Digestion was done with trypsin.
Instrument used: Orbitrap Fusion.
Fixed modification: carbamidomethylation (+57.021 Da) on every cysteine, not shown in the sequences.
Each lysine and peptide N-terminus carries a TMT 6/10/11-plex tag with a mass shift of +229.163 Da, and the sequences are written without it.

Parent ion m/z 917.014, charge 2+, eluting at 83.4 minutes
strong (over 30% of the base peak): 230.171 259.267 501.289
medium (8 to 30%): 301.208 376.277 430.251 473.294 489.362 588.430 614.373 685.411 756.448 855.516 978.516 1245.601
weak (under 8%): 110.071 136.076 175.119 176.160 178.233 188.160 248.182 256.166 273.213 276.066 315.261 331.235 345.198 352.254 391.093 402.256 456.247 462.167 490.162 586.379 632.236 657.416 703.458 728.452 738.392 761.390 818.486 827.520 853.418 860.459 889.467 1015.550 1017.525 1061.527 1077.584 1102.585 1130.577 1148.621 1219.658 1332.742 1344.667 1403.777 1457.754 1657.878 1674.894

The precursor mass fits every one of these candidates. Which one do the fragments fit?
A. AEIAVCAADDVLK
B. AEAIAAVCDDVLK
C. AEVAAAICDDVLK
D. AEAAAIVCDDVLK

B: AEAIAAVCDDVLK. Matched b and y ions: 15 for A, 23 for B, 15 for C and 19 for D.

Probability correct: 0.99
Fragment ions:
mz,ion
230.17,whole tag
501.29,b3
685.41,b5
430.25,b2
614.37,b4
756.45,b6
376.28,y1
489.36,y2
588.43,y3
1245.60,b10
301.21,b1
473.29,a3
855.52,b7
978.52,y6
703.46,y4
586.38,a4
1219.66,y9
273.21,a1
402.26,a2
1148.62,y8
391.09,CDD internal
1077.58,y7
1130.58,b9
490.16,VCDD internal
1344.67,b11
1332.74,y10
818.49,y5
657.42,a5
1403.78,y11
728.45,a6
1102.59,a9
827.52,a7
1015.55,b8
1457.75,b12
276.07,CD internal
256.17,AIA internal